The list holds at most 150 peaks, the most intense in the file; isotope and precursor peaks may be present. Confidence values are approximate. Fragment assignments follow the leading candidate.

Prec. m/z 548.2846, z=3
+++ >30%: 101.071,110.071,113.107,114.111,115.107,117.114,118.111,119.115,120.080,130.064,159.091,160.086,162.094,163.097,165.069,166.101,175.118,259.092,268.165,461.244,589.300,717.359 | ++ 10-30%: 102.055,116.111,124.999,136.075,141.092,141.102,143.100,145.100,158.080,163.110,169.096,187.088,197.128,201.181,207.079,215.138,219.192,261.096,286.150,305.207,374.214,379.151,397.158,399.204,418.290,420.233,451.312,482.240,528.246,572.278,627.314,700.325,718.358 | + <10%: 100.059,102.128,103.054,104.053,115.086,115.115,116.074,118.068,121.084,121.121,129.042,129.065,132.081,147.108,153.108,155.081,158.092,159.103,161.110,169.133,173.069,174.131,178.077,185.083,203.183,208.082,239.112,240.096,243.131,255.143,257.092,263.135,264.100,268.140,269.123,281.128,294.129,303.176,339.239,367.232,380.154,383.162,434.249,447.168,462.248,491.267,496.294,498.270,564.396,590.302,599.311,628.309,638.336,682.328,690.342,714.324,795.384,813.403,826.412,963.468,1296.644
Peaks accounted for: 175.118 y1, 303.176 y2, 374.214 y3, 461.244 y4, 589.300 y5, 717.359 y6, 197.128 b2, 268.165 b3, 367.232 b4, 498.270 b5, 627.314 b6, 813.403 b7, 158.092 y1-17, 286.150 y2-17, 572.278 y5-17, 700.325 y6-17, 795.384 b7-18, 169.133 a2, 339.239 a4, 399.204 internal PAVM, 447.168 internal MEW, 528.246 internal PAVME, 714.324 internal PAVMEW, 101.071 imm Q, 102.055 imm E, 104.053 imm M, 159.091 imm W, 113.107 reporter, 114.111 reporter, 115.107 reporter, 115.115 reporter, 116.111 reporter, 117.114 reporter, 118.111 reporter, 119.115 reporter, 121.121 reporter, 462.248 y4 13C, 590.302 y5 13C, 718.358 y6 13C
Leading candidate: VPAVMEWIQQSAQR
Certainty: 99%
PTMs: none | Precursor mass error: +1.4 ppm | Matched intensity: 44% | Bond coverage: 12 of 13 | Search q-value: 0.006 | Species: Trichinella pseudospiralis | Residues whose order the peaks leave open: V1-P2

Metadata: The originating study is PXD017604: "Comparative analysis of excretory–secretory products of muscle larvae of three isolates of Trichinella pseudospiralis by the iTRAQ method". The sample analysed here came from Trichinella pseudospiralis. Sample conditions: material: excretory-secretory products of muscle larvae; time: muscle larva stage; isolates mixed: USA, Australia, Russia (2 channels each). Digestion enzyme: trypsin. The peptides were measured on Q Exactive.